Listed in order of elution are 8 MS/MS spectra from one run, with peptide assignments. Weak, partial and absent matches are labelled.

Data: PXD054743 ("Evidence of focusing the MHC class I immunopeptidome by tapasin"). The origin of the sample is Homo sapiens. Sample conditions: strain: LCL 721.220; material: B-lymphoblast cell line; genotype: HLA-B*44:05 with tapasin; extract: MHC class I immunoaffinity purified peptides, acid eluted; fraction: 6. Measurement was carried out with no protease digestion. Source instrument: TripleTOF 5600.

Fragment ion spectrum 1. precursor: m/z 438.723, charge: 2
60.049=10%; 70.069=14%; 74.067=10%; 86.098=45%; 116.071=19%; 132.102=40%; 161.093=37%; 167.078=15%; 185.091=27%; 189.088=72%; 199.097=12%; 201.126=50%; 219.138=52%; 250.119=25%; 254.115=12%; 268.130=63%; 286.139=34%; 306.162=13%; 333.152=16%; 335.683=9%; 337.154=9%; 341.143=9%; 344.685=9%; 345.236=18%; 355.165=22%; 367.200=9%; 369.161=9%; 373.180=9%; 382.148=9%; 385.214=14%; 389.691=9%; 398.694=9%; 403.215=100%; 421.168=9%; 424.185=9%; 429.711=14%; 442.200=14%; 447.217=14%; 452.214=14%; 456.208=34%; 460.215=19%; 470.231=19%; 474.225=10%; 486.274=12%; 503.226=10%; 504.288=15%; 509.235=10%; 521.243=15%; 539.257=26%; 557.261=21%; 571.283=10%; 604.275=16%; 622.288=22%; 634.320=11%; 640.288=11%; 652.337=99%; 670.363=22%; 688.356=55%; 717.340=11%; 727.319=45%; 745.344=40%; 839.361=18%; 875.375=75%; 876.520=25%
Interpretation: TSPSTPSSL
Assignment confidence: 85%
Other possibilities: STPSPTSSL 5%
Another sequence also explains some of the peaks.
Share of listed intensity explained: 53%
Bond coverage: 7 of 8
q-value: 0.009
Protein match: Coronin-7 (CORO7, P57737)
Precursor neutral mass: 875.431 Da
Marked peaks (top candidate):
86.098 immonium L/I
132.102 y1+
161.093 a2+
189.088 b2+
201.126 y2-H2O+
219.138 y2+
268.130 b3-H2O+
286.139 b3+
306.162 y3+
355.165 b4-H2O+
373.180 b4+
385.214 y4-H2O+
403.215 y4+
429.711 parent-H2O++
456.208 b5-H2O+
470.231 int. PSTPS
474.225 b5+
557.261 int. PSTPSS
571.283 b6+
640.288 b7-H2O+
688.356 y7+
727.319 b8-H2O+
745.344 b8+

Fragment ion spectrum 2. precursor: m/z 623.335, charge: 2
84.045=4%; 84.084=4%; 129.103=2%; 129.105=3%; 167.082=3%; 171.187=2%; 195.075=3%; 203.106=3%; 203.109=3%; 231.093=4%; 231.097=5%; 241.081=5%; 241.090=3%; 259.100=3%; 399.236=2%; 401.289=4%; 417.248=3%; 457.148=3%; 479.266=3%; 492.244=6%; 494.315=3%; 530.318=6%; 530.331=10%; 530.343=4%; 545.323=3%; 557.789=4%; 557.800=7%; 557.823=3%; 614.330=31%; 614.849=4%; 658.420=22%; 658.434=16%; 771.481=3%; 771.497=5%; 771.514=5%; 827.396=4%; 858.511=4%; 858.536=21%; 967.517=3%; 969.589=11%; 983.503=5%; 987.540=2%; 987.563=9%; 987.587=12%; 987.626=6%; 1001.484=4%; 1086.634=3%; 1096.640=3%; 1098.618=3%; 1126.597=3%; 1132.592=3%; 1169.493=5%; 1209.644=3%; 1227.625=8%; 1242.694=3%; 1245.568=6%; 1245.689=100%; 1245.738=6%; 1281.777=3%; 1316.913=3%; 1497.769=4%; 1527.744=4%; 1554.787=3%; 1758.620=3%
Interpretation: EEESLKERLI
Assignment confidence: 90%
Share of listed intensity explained: 35%
Bond coverage: 8 of 9
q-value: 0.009
Protein match: Protein regulator of cytokinesis 1 (PRC1, O43663)
Precursor neutral mass: 1244.655 Da
Marked peaks:
84.045 immonium E-H2O
231.097 a2+
241.081 b2-H2O+
399.236 int. ERL
401.289 y3+
457.148 b4-H2O+
492.244 b8-H2O++
530.331 y4+
557.789 b9++
614.330 parent-H2O++
658.420 y5+
771.514 y6+
858.536 y7+
969.589 y8-H2O+
987.587 y8+
1001.484 b8+
1098.618 y9-H2O+

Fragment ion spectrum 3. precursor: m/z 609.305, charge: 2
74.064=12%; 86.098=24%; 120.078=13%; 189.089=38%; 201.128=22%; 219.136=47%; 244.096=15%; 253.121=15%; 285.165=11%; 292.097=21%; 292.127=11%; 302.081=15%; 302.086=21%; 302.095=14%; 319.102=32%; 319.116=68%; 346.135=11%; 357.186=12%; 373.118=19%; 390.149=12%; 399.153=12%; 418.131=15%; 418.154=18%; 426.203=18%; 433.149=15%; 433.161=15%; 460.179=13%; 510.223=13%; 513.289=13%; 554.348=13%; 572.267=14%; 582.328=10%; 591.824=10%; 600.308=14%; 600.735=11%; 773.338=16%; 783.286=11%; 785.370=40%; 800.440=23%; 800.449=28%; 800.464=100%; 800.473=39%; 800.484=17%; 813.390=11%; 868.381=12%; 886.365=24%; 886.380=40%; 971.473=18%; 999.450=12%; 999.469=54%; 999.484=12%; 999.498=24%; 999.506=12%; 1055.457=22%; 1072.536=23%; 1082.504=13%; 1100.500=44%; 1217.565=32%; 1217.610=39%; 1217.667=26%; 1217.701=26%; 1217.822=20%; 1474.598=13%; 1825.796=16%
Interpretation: unidentified
Precursor neutral mass: 1216.595 Da

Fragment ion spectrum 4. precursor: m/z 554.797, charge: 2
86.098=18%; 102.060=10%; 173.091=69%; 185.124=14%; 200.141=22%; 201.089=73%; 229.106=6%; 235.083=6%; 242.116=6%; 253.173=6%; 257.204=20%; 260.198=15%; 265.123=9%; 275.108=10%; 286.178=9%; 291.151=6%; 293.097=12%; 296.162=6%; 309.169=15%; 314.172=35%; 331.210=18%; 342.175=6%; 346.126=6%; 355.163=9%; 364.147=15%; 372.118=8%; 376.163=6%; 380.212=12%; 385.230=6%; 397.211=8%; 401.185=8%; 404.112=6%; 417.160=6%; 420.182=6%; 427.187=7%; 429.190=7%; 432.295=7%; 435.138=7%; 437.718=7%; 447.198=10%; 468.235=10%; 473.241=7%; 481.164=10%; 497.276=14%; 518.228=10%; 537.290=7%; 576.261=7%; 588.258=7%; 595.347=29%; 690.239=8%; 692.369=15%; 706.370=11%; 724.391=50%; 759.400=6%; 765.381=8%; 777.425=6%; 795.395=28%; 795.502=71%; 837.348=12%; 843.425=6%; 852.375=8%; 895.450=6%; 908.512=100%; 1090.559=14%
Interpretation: no reliable match
Precursor neutral mass: 1107.579 Da

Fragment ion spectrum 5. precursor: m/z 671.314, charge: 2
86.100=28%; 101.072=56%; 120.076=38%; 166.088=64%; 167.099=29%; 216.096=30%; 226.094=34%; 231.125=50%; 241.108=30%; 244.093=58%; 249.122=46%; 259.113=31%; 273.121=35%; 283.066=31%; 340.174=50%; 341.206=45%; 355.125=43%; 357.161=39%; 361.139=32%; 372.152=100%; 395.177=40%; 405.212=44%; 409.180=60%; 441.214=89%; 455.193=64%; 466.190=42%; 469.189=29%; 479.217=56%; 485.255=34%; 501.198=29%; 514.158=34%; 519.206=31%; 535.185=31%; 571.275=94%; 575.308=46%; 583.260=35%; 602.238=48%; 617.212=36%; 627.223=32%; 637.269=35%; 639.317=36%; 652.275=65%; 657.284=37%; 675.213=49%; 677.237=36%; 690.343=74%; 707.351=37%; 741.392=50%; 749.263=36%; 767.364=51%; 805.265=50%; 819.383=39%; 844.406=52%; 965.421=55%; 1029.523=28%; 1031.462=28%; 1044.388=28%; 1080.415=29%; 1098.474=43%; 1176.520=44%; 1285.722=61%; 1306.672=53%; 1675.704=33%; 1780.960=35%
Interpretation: no confident match
Precursor neutral mass: 1340.613 Da

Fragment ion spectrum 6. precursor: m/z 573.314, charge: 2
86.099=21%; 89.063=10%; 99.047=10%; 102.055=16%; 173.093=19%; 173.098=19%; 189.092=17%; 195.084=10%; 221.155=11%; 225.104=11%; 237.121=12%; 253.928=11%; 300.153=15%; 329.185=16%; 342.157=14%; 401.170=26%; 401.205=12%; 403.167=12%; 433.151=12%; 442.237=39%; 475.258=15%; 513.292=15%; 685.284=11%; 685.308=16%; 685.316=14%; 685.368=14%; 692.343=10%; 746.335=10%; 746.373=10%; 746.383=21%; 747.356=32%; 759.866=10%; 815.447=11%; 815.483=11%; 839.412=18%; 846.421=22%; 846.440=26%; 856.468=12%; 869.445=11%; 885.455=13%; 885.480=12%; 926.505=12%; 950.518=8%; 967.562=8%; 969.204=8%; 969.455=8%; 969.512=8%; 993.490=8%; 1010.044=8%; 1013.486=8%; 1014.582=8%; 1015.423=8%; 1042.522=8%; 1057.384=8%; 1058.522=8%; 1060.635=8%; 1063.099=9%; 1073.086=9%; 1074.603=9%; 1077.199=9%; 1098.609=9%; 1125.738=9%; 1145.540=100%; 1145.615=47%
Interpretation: unknown
Precursor neutral mass: 1144.613 Da

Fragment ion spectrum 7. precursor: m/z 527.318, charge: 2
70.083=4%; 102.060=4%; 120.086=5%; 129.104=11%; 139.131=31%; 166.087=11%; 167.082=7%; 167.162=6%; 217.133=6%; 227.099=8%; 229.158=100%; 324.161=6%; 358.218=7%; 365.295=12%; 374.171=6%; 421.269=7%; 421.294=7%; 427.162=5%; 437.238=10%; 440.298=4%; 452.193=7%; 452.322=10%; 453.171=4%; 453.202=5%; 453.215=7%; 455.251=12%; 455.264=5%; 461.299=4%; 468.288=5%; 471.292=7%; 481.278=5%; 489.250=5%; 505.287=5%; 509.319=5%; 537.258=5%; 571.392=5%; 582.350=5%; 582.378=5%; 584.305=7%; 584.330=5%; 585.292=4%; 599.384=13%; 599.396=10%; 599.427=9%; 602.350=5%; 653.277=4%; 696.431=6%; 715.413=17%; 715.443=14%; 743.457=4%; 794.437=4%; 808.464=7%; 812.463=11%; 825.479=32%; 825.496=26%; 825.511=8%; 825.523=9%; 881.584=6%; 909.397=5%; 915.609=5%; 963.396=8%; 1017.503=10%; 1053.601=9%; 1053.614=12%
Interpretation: KLPLFPEPL
Assignment confidence: 85%
Other possibilities: something else 15%
Share of listed intensity explained: 39%
Bond coverage: 6 of 8
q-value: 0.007
Protein match: DNA (cytosine-5)-methyltransferase 1 (DNMT1, P26358)
Precursor neutral mass: 1052.621 Da
Marked peaks:
229.158 y2+
374.171 int. FPE
437.238 y4-H2O+
452.322 b4+
455.251 y4+
455.264 int. PLFP
584.305 y5-H2O+
599.396 b5+
696.431 b6+
715.413 y6+
794.437 y7-H2O+
808.464 b7-NH3+
812.463 y7+
825.479 b7+

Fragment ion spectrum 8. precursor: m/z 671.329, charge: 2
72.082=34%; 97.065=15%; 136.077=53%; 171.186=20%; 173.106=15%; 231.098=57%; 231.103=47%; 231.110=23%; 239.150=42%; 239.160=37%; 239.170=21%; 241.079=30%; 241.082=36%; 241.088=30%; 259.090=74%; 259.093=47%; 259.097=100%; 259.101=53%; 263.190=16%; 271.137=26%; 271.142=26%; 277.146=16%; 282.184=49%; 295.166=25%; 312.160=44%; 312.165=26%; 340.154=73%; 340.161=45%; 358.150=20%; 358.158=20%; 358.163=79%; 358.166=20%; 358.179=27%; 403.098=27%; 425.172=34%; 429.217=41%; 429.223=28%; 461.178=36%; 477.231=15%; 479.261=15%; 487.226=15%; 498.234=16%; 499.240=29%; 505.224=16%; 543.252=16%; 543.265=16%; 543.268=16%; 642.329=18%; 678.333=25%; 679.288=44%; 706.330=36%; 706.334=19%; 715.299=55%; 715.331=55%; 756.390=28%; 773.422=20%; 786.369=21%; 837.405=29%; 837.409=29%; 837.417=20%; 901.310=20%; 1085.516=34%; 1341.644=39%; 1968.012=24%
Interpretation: EEVFPLAM(ox)NYL
Assignment confidence: 80%
Other possibilities: something else 20%
Precursor neutral mass: 1340.643 Da
Marked peaks:
72.082 immonium V
136.077 immonium Y
231.098 a2+
241.082 b2-H2O+
259.093 b2+
282.184 int. PLA
295.166 y2+
340.154 b3-H2O+
358.163 b3+
429.217 int. PLAM(ox)
487.226 b4-H2O+
505.224 b4+
773.422 y7-CH4SO+
837.417 y7+
1341.644 parent+